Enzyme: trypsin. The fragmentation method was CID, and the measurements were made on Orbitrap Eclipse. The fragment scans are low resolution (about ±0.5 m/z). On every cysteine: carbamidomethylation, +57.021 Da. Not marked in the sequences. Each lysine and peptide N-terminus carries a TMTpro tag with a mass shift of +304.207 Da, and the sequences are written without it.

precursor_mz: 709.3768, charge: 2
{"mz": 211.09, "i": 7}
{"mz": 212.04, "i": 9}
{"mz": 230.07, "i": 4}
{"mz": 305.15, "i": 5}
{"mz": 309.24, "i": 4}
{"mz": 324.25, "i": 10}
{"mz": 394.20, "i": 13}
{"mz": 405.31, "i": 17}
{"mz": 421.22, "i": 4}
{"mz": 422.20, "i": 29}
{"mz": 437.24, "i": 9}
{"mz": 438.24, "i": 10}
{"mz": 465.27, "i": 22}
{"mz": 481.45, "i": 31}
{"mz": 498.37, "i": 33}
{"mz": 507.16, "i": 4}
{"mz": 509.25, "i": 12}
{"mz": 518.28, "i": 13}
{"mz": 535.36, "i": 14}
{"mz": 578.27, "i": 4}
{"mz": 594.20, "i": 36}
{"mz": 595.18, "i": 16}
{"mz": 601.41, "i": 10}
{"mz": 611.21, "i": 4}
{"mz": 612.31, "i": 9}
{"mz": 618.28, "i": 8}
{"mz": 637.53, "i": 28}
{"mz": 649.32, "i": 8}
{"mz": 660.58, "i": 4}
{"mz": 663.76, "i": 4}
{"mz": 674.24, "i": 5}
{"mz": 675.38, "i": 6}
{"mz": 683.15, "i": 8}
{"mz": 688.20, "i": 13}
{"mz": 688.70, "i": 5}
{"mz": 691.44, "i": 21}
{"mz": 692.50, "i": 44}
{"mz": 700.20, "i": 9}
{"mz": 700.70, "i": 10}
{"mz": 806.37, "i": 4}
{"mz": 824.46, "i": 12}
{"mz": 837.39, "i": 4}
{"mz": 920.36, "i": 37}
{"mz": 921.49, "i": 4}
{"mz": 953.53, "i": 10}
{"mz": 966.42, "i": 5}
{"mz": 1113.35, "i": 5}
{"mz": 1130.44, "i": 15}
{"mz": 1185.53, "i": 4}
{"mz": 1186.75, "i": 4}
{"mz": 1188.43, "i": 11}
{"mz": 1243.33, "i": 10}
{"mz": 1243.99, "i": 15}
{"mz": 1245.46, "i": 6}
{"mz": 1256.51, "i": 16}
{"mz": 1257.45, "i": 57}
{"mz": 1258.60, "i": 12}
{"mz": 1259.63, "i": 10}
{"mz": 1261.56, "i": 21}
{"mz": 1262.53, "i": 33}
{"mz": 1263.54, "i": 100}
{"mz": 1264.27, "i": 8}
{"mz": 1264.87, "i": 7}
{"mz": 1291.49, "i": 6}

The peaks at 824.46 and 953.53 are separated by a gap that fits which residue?
The distance between the peaks is 129.07, which fits the residue mass of glutamate (E), 129.04.

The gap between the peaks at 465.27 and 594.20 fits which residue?
The peaks are 128.93 apart, matching glutamate (E) with residue mass 129.04.

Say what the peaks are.
437.24: a1
465.27: b1
498.37: y4
594.20: b2
595.18: b2 M+1
612.31: y5
691.44: b3-H2O or y6-H2O
700.70: precursor-H2O++
824.46: y7
920.36: b5
921.49: b5 M+1
953.53: y8
1130.44: b7

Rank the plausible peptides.
CEDPNPLIR (high, 99%)

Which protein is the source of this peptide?
AP-1 complex subunit beta-1 (Ap1b1, O35643), residues 95 to 103; it is shared, with other genes numbering 1.